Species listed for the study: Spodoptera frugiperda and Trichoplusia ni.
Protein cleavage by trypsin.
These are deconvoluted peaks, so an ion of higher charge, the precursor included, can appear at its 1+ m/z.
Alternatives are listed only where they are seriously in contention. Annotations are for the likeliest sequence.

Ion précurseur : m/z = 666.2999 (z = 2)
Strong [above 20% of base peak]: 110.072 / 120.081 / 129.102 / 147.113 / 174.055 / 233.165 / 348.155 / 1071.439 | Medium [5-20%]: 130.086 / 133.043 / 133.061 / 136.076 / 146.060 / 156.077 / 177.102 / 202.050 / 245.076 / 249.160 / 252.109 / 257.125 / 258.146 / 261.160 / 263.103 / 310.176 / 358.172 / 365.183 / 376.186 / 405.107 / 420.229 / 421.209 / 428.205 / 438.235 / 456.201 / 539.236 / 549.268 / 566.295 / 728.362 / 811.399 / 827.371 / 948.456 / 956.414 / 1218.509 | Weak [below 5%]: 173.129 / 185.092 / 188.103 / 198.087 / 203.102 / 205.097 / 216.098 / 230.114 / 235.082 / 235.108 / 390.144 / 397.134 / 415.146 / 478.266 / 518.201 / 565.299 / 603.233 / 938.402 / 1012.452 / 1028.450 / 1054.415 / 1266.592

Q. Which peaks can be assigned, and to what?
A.
147.113,y1
310.176,y2
438.235,y3
566.295,y4
827.371,y6
956.414,y7
1071.439,y8
1218.509,y9
261.160,b2
376.186,b3
129.102,y1-H2O
130.086,y1-NH3
421.209,y3-NH3
549.268,y4-NH3
938.402,y7-H2O
1054.415,y8-NH3
358.172,b3-H2O
233.165,a2
230.114,TQ internal
235.108,FD-CO internal
245.076,DE internal
257.125,QQ internal
263.103,FD internal
390.144,C(cam)TQ internal
405.107,DEC(cam) internal
518.201,C(cam)TQQ internal
120.081,F immonium
133.043,C(cam) immonium
136.076,Y immonium

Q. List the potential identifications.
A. LFDEC(cam)TQQYK (very high, 99%)

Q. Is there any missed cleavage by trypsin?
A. No site was missed.